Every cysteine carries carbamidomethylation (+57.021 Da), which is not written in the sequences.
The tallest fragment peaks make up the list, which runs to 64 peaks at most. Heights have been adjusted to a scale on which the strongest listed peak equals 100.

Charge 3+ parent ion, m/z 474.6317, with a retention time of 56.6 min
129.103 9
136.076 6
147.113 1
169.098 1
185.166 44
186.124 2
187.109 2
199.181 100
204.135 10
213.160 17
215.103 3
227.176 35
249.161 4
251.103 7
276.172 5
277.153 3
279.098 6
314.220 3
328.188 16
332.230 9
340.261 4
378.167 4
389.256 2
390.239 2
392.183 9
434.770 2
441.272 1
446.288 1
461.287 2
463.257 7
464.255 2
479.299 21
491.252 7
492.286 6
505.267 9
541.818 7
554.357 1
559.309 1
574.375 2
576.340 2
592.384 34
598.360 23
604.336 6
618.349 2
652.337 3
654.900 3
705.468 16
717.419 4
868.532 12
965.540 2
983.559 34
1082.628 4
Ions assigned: y(1) +K (147.113), y(2) +G (204.135), y(3) +K (332.230), y(4) +F (479.299), y(5) +L (592.384), y(6) +I (705.468), y(7) +Y (868.532), y(7)++ (434.770), y(8) +D (983.559), y(8)++ (492.286), y(9) +V (1082.628), y(9)++ (541.818), y(10)++ +L (598.360), y(11)++ +I (654.900), b(2) +LI (227.176), b(3) +L (340.261), b(5) +VD (554.357), b(6) +Y (717.419), y(1)-H2O (129.103), y(2)-H2O (186.124), y(2)-NH3 (187.109), y(3)-H2O (314.220), y(4)-H2O (461.287), y(8)-H2O (965.540), a(2) (199.181), LV-CO internal (185.166), LV internal (213.160), VD internal (215.103), YI-CO internal (249.161), DY-CO internal (251.103), FK internal (276.172), YI internal (277.153), DY internal (279.098), LVD internal (328.188), VDY internal (378.167), LFK internal (389.256), YIL internal (390.239), DYI internal (392.183), ILVD internal (441.272), LVDY internal (491.252), DYIL internal (505.267), imm(Y) (136.076)
Plausible peptides:
1. LILVDYILFKGK: 0.99
Chemical formula: C71H116N14O16
Monoisotopic mass: 1420.8694 Da
Error: +2.7 ppm
Matched intensity: 95%
Bond coverage: 11 of 11
Measured neutral mass: 1420.873 Da

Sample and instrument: In terms of species, the sample is from Homo sapiens. Proteins were digested with trypsin. Fragmented using HCD.